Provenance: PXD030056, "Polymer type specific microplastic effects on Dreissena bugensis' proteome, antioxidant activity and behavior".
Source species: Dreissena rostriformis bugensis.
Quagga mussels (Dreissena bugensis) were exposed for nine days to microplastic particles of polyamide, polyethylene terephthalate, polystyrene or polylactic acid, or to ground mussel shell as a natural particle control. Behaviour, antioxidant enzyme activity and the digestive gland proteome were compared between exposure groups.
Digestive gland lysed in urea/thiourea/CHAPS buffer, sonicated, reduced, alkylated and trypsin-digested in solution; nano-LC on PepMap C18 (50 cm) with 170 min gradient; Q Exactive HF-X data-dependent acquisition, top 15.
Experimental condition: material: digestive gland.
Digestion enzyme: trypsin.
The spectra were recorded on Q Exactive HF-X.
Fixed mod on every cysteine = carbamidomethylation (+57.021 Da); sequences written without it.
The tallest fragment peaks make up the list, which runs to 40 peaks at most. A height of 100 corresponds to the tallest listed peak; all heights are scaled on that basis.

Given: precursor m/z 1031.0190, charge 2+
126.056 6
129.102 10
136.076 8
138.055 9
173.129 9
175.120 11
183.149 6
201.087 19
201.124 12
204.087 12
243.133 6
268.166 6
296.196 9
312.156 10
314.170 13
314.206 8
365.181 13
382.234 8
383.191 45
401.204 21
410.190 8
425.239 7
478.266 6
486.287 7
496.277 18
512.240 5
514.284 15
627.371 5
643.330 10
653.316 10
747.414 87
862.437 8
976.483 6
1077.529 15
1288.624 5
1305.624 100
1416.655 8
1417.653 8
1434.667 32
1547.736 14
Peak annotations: immonium Y = 136.076 | internal IS-CO = 173.129 | y1 = 175.120 | b2 = 201.087 | internal IS = 201.124 | internal IE = 243.133 | internal ISL-H2O = 296.196 | internal DPV = 312.156 | b3 = 314.170 | internal ISL = 314.206 | b4-H2O = 383.191 | b4 = 401.204 | b5-H2O = 496.277 | b5 = 514.284 | b6 = 627.371 | y11 2+ = 653.316 | y6 = 747.414 | y7 = 862.437 | y8 = 976.483 | y9 = 1077.529 | y11 = 1305.624 | y12-H2O = 1416.655 | y12-NH3 = 1417.653 | y12 = 1434.667 | y13 = 1547.736
Match: EAISLIEPMTNDPVNYVR, confident, 99%
Monoisotopic mass: 2060.0248 Da; Precursor error: -0.7 ppm; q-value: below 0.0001; Measured neutral mass: 2060.023 Da; Stretches of unproven order: E1-A2, P8-M9, P13-V17